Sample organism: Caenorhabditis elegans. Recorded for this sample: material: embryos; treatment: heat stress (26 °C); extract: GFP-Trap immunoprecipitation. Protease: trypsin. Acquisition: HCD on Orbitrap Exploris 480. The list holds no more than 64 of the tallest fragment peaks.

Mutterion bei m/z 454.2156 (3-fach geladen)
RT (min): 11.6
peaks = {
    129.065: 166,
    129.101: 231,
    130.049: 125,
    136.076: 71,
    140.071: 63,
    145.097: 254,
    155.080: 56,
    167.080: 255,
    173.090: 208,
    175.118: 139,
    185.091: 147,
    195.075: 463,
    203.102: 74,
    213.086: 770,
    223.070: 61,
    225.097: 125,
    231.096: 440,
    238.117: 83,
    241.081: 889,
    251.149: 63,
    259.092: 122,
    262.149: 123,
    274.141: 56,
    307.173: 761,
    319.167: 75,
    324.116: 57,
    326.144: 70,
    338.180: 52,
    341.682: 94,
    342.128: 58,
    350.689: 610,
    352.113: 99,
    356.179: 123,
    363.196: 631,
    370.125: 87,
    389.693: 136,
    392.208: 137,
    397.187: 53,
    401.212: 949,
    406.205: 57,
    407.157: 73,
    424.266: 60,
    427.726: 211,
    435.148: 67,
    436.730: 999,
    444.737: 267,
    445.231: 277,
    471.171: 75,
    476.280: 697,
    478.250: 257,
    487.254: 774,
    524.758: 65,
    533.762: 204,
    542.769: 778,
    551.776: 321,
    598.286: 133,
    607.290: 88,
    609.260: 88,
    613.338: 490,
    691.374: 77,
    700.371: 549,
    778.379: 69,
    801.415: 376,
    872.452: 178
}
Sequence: EEETATSHITSR (0.99)
Modified residues: none
Chemical formula: C54H89N17O24
Calculated mass: 1359.6266 Da
Error: -1.2 ppm
Cleavages seen: 10 of 11
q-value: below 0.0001
Precursor neutral mass: 1359.625 Da
Peak labels: 145.097 (internal TA-CO) | 155.080 (internal TA-H2O) | 173.090 (internal TA) | 175.118 (y1) | 225.097 (internal SH) | 231.096 (a2) | 241.081 (b2-H2O) | 251.149 (internal HI) | 259.092 (b2) | 262.149 (y2) | 307.173 (y5 2+) | 326.144 (internal TSH) | 338.180 (internal SHI) | 341.682 (y6-H2O 2+) | 350.689 (y6 2+) | 363.196 (y3) | 370.125 (b3-H2O) | 392.208 (y7-H2O 2+) | 401.212 (y7 2+) | 427.726 (y8-H2O 2+) | 436.730 (y8 2+) | 471.171 (b4-H2O) | 476.280 (y4) | 478.250 (y9-H2O 2+) | 487.254 (y9 2+) | 542.769 (y10-H2O 2+) | 551.776 (y10 2+) | 607.290 (y11-H2O 2+) | 613.338 (y5) | 700.371 (y6) | 801.415 (y7) | 872.452 (y8)